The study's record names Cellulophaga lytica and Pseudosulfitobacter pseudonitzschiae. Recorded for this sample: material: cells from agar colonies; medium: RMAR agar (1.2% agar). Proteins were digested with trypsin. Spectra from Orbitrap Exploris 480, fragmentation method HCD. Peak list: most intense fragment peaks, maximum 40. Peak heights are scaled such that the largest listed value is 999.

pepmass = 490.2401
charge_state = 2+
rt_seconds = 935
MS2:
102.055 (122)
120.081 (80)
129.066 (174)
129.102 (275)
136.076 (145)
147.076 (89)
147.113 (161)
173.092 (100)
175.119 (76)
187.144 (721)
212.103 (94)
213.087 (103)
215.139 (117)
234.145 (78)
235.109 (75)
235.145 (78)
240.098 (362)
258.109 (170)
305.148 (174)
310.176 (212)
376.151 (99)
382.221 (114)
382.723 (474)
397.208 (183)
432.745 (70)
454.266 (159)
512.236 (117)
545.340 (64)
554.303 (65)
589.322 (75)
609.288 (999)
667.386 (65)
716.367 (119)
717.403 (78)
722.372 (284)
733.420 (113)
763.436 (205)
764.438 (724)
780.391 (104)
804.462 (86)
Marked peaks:
147.113,y1
234.145,y2
397.208,y3
512.236,y4
609.288,y5
305.148,y5^2+
722.372,y6
258.109,b2
129.102,y1-H2O
240.098,b2-H2O
102.055,a1
376.151,int. PDY
136.076,imm Y
Candidates:
* EQLPDYSK | 99%
Molecular formula: C43H66N10O16 | Backbone bonds with an ion: 6 of 7 | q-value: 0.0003 | Protein match: Glutamine--scyllo-inositol transaminase (Celly_3038, F0RDB3) | Species: Cellulophaga lytica | Neutral mass: 978.466 Da